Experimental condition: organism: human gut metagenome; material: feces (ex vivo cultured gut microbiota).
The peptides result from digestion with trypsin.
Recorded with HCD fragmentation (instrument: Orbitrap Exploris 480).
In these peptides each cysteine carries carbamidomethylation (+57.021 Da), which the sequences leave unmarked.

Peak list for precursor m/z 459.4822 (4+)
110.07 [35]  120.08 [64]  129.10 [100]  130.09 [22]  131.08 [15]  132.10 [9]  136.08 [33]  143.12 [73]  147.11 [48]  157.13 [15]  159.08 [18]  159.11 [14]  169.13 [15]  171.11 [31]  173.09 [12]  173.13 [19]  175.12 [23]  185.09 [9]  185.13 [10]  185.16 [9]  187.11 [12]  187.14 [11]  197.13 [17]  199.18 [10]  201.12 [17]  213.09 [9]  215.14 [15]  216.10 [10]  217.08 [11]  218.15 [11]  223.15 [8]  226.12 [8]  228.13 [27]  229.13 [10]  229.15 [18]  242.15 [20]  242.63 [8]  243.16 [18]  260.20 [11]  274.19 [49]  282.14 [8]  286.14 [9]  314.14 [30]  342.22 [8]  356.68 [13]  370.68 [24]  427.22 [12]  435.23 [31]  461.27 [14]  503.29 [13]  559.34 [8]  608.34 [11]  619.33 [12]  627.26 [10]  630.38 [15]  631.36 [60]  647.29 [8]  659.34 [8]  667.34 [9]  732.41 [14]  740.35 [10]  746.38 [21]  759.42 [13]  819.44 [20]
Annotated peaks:
147.11	y1
218.15	y2
461.27	y4
608.34	y5
627.26	b5
314.14	b5++
740.35	b6
370.68	b6++
427.22	b7++
129.10	y1-H2O
130.09	y1-NH3
201.12	y2-NH3
110.07	H immonium
120.08	F immonium
Rank 1: RAM(ox)HDIIASDTFDKAK - 0.65; alternatively RAM(ox)HDLIASDTFDKAK - 0.25
Observed mass: 1833.900 Da